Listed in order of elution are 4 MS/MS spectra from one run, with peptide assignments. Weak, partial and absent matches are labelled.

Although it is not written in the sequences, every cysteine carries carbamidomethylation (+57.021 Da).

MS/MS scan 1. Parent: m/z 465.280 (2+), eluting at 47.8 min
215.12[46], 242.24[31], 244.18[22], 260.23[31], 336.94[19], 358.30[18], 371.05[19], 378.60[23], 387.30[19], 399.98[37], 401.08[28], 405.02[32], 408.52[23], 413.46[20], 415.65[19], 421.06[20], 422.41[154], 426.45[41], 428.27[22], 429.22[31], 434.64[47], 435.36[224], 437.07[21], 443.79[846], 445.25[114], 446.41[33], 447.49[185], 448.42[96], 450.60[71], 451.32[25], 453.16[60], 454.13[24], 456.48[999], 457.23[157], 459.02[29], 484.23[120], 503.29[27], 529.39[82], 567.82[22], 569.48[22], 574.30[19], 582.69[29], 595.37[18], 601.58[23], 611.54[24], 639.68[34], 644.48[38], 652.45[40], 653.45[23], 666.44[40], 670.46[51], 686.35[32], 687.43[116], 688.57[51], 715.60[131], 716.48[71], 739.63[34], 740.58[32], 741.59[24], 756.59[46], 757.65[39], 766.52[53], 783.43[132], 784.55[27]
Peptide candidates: unknown

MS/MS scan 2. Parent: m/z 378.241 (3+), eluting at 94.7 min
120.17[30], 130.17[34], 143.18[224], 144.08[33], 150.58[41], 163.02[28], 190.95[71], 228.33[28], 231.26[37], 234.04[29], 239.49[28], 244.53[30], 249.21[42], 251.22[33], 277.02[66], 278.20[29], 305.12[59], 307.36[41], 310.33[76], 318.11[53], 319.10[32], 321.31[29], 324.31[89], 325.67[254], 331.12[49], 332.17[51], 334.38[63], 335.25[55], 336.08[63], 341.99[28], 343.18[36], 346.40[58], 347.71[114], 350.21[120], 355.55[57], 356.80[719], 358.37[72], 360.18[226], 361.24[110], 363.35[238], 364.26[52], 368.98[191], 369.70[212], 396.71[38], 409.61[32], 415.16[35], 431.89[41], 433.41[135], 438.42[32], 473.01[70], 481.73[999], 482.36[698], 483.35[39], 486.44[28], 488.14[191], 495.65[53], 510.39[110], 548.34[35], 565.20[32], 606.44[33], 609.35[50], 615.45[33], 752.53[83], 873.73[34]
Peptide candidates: unknown

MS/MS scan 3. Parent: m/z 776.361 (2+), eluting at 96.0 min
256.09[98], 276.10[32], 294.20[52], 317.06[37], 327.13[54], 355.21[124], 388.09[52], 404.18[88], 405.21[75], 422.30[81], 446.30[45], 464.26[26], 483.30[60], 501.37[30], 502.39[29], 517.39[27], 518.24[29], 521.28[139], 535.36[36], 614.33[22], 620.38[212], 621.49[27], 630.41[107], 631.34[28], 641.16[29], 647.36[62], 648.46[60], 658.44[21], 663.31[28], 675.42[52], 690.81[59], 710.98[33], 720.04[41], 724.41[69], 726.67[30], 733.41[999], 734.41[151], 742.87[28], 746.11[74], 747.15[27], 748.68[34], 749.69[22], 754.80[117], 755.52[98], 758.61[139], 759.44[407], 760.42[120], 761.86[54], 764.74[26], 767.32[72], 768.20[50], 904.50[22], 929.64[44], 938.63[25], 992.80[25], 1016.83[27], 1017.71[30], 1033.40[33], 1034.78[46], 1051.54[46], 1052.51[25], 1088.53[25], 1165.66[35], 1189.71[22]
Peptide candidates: no confident match

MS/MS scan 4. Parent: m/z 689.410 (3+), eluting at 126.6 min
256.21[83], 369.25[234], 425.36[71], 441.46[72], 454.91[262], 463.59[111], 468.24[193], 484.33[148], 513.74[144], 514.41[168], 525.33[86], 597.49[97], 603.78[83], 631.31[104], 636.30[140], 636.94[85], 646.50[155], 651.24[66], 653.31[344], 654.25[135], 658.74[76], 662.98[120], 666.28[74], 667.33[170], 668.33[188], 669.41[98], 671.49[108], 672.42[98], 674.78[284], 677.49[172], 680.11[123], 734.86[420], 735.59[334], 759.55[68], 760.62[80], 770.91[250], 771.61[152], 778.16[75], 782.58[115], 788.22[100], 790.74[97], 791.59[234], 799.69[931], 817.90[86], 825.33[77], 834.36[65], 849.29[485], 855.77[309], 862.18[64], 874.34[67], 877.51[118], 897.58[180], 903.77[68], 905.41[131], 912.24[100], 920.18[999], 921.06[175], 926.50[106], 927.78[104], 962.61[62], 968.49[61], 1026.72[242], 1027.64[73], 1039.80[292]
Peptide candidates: unknown

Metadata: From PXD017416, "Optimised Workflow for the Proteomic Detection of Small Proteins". In terms of species, the sample is from Bacillus subtilis subsp. subtilis str. 168. Recorded for this sample: strain: 168 trp+; material: cells; extract: Lys-C digest; method: LTQ Orbitrap Elite, CID. Peptides were fragmented with CID. Fragments were measured at unit resolution, so match them within 0.5 m/z.